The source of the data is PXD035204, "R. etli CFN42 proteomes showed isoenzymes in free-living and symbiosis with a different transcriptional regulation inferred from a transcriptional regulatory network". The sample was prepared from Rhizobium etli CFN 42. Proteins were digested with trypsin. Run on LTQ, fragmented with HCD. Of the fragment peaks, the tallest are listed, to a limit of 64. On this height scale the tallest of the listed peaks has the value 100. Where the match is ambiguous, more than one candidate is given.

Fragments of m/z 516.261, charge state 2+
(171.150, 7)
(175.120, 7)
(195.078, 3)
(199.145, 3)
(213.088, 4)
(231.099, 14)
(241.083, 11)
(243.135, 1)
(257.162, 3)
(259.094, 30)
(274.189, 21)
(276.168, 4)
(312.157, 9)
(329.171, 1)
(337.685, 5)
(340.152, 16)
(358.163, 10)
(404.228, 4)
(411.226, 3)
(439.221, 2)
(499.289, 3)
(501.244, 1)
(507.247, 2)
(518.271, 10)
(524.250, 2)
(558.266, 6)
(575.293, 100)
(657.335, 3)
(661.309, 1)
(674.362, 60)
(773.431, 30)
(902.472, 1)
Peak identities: 175.120: y1+, 276.168: y2+, 404.228: y3+, 518.271: y4+, 575.293: y5+, 674.362: y6+, 337.685: y6++, 773.431: y7+, 902.472: y8+, 259.094: b2+, 358.163: b3+, 501.244: y4-NH3+, 558.266: y5-NH3+, 657.335: y6-NH3+, 329.171: y6-NH3++, 241.083: b2-H2O+, 340.152: b3-H2O+, 439.221: b4-H2O+, 231.099: a2+, 171.150: VV-CO internal, 199.145: VV internal
Top candidate: EEVVGNQTR
Est. probability: 99%
Modifications: none; Monoisotopic mass: 1030.5043 Da; Intensity explained: 86%; Cleavages seen: 8 of 8; Protein: Protein RecA (recA, Q2K7T3); Organism: Rhizobium etli; Neutral mass: 1030.507 Da; Order taken from the database: none